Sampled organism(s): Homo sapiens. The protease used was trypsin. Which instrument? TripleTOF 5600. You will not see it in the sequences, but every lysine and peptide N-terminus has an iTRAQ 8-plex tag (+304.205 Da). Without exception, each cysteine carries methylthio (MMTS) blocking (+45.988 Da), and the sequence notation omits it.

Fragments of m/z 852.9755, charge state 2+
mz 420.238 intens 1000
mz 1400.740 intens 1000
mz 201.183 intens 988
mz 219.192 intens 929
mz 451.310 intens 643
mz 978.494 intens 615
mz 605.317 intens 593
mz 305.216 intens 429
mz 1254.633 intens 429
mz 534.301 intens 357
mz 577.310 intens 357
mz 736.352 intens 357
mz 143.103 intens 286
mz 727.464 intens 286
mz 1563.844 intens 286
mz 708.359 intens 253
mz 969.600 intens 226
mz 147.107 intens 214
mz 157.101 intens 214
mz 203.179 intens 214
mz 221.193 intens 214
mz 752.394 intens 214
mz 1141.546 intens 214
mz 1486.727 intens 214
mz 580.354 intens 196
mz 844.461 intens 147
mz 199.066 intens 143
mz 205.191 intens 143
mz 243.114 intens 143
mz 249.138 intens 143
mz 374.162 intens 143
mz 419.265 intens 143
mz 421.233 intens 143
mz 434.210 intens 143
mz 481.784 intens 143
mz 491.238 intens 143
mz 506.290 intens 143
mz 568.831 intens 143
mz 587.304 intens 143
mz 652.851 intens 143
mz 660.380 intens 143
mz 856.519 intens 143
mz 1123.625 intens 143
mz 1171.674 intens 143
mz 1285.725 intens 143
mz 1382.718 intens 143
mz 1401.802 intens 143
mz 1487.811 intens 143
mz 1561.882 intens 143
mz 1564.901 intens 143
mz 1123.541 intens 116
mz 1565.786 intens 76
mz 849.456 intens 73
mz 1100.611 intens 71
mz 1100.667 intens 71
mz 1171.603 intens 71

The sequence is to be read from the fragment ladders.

For precursor m/z 852.9755 and charge 2+: neutral mass 1703.936 Da.

Start at 19.018 (water plus a proton) and follow the y series from the C-terminus:
y1 451.310: +432.292 = K(+304.21)
y3 727.464: +276.154 = possibly L/I + Y (order not shown)
y4 856.519: +129.055 = E
y5 969.600: +113.081 = L/I
y7 1171.674: +202.074 = possibly A + M, or D + S (order not shown)
y8 1285.725: +114.051 = N
Step from the final y ion to the whole peptide (MH+): 419.22 = D with the terminal +304.21

Beginning at a proton (1.007), read the b ions from the N-terminus:
b1 420.238: +419.231 = D with the terminal +304.21
b3 605.317: +185.079 = possibly A + N, or G + Q (order not shown)
b4 736.352: +131.035 = M
b6 978.494: +242.142 = possibly E + L/I (order not shown)
b7 1141.546: +163.052 = Y
b8 1254.633: +113.087 = L/I
What remains between the final b ion and the whole peptide (MH+, less water)? 432.30 = K(+304.21)

b 605.317 plus y 1171.674 differs from the neutral mass plus two protons by 71.04 = A

The peptide in the match is DNAMLEYLK, at 1703.938 Da by calculation. The steps do not tell L from I, so the letters chosen there are not shown by the ladders.

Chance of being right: 99%
Peaks accounted for: 420.24 [b1], 451.31 [y1], 506.29 [a2], 587.30 [b3-H2O], 605.32 [b3], 727.46 [y3], 736.35 [b4], 844.46 [precursor-NH3^2], 849.46 [b5], 856.52 [y4], 969.60 [y5], 978.49 [b6], 1100.61 [y6], 1123.54 [b7-H2O], 1141.55 [b7], 1171.67 [y7], 1254.63 [b8], 1285.73 [y8]